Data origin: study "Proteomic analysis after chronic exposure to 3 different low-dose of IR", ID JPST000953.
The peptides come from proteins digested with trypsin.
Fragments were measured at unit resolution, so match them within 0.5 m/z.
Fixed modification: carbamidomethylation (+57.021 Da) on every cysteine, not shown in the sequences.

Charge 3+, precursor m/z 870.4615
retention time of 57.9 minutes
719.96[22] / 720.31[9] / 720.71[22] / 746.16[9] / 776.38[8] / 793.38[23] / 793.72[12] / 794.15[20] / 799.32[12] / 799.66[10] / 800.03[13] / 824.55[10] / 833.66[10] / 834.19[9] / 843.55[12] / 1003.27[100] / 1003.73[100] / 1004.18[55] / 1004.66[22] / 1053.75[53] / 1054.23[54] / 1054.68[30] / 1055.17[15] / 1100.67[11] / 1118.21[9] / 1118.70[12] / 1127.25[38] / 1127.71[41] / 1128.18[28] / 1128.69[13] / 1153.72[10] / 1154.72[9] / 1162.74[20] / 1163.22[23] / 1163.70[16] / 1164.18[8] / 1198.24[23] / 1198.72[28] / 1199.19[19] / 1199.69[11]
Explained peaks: y13++ = 719.96; y14++ = 776.38; y8 or y15-H2O++ = 824.55; y15++ = 833.66; y18++ = 1003.27; y19++ = 1053.75; y10 = 1100.67; y20++ = 1127.25; y21++ = 1162.74; y22++ = 1198.24
Sequence: LTAAM(ox)TPELNIPIKFEYSN(deam)GVVGK
ID confidence: 80%
Not ruled out: -